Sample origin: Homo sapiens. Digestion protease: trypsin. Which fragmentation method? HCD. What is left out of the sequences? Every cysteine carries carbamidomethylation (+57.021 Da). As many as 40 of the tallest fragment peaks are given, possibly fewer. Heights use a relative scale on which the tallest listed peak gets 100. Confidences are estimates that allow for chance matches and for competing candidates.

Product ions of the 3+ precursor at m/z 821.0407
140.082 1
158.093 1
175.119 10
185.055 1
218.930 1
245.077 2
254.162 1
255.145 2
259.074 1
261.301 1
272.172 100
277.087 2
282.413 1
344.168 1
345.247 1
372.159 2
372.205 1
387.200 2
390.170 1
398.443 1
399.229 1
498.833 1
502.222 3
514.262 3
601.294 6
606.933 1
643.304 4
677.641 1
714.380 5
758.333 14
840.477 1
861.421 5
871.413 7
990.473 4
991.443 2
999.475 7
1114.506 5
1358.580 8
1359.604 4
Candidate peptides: {"DRLEEDLQDDEIEM[+15.9949]LVDDPR": "99%"}
Elemental formula: C100H161N27O43S
Error: +1.6 ppm
Backbone bonds with an ion: 15 of 19
Precursor neutral mass: 2460.100 Da
Peak annotations: [(158.09, "y1-NH3"), (175.12, "y1"), (245.08, "int ED"), (254.16, "y2-H2O"), (255.15, "y2-NH3"), (259.07, "int EM[+15.9949]-H2O"), (272.17, "y2"), (277.09, "int EM[+15.9949]"), (372.16, "int IEM[+15.9949]-H2O"), (387.20, "y3"), (390.17, "int IEM[+15.9949]"), (502.22, "y4"), (514.26, "b4"), (601.29, "y5"), (643.30, "b5"), (714.38, "y6"), (758.33, "b6"), (861.42, "y7"), (871.41, "b7"), (990.47, "y8"), (999.48, "b8"), (1114.51, "b9"), (1358.58, "b11")]